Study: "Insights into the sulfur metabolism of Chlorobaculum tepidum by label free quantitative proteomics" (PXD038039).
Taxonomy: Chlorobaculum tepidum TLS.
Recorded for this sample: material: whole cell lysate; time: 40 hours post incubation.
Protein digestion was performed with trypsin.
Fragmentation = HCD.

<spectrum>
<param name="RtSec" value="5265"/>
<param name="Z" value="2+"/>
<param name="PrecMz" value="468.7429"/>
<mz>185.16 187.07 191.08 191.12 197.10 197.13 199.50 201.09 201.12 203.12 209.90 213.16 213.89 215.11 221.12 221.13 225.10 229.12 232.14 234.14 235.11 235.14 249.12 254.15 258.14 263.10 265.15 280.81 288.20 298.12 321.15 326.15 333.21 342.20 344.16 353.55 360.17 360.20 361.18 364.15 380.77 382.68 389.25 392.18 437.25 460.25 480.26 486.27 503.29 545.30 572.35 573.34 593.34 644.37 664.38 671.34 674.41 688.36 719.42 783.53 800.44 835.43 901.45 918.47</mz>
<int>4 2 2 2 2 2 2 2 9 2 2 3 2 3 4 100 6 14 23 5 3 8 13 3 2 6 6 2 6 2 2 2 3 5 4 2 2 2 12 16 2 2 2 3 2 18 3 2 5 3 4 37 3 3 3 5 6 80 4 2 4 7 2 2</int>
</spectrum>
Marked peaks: y(2) 232.14, y(3) 361.18, y(4) 460.25, y(5) 573.34, y(6) 688.36, y(7) 835.43, b(2) 249.12, b(3) 364.15, y(2)-NH3 215.11, y(3)-NH3 344.16, y(6)-NH3 671.34, a(2) 221.13, internal LV-CO 185.16, internal EG 187.07, internal DL-CO 201.12, internal LV 213.16, internal DL 229.12, internal FD-CO 235.11, internal FD 263.10, internal LVE 342.20
Candidates, best first:
#1 TFDLVEGR (confidence 99%)
PTMs: none | Precursor error: +0.0 ppm | Share of listed intensity explained: 73% | Backbone bonds with an ion: 6 of 7 | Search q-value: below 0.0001 | Protein: Type III restriction enzyme, res subunit (CT1730, Q8KBQ4)